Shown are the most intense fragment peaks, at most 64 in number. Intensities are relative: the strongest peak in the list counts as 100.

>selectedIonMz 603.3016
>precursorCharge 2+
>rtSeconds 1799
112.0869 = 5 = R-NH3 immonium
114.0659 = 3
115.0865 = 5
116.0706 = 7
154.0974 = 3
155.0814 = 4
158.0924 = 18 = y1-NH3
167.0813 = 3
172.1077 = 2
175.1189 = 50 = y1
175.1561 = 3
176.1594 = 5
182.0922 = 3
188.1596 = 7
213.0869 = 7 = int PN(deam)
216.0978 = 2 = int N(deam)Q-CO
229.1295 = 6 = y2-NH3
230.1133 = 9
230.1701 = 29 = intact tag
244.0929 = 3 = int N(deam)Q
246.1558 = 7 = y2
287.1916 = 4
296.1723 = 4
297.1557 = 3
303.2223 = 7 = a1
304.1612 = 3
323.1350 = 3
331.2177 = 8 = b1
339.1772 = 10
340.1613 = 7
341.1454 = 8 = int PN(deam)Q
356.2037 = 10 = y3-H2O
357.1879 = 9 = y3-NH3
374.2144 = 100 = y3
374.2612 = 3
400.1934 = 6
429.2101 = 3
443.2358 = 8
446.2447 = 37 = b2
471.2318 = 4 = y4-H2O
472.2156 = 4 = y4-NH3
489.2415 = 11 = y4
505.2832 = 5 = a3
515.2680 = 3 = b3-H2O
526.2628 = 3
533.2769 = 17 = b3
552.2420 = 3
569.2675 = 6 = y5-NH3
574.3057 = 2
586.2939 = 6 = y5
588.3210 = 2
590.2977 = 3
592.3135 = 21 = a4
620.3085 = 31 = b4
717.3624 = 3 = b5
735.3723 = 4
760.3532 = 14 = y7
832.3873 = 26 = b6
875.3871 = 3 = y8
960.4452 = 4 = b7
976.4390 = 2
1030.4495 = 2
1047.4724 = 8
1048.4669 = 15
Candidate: (tmt)-TDSSPN(deam)QAR
Posterior probability: 0.99
Other contenders: none
Molecular formula: C45[13C]4H81N14[15N]O20
Calculated monoisotopic mass: 1204.5887 Da
Mass error: -0.0 ppm
Bonds covered: 8 of 8
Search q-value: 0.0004
Precursor neutral mass: 1204.589 Da

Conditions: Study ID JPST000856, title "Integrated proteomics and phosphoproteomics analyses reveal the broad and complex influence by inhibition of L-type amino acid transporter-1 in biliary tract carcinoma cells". The sample analysed here came from Homo sapiens. Sample conditions: strain: KKU-100; material: biliary tract cancer cells; extract: whole proteome. Protein cleavage by trypsin. Instrument: Q Exactive.